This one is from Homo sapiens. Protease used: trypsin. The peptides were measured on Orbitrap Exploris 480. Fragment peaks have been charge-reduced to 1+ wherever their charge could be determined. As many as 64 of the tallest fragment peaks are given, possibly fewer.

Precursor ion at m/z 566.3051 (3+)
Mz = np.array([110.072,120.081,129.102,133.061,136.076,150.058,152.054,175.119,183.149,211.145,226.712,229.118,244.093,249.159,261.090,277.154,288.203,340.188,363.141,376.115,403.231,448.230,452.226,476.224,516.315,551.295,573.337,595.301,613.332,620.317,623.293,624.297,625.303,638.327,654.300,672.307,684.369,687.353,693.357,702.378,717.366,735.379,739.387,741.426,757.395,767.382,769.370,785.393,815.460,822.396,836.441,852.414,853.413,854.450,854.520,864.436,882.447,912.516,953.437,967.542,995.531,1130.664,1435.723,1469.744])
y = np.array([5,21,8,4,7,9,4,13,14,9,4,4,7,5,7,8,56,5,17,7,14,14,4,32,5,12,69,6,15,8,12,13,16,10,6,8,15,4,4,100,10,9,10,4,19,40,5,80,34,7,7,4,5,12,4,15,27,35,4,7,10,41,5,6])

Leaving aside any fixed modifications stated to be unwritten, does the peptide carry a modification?
Negative.

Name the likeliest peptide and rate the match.
1) INSHVSFPLEGLDLR | secure

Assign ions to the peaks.
  175.119 y1+
  288.203 y2+
  403.231 y3+
  516.315 y4+
  573.337 y5+
  702.378 y6+
  815.460 y7+
  912.516 y8+
  452.226 b4+
  551.295 b5+
  638.327 b6+
  785.393 b7+
  882.447 b8+
  995.531 b9+
  684.369 y6-H2O+
  620.317 b6-H2O+
  767.382 b7-H2O+
  864.436 b8-H2O+
  757.395 a7+
  854.450 a8+
  967.542 a9+
  183.149 int. PL-CO
  211.145 int. PL
  229.118 int. LD
  340.188 int. PLE
  110.072 imm(H)
  120.081 imm(F)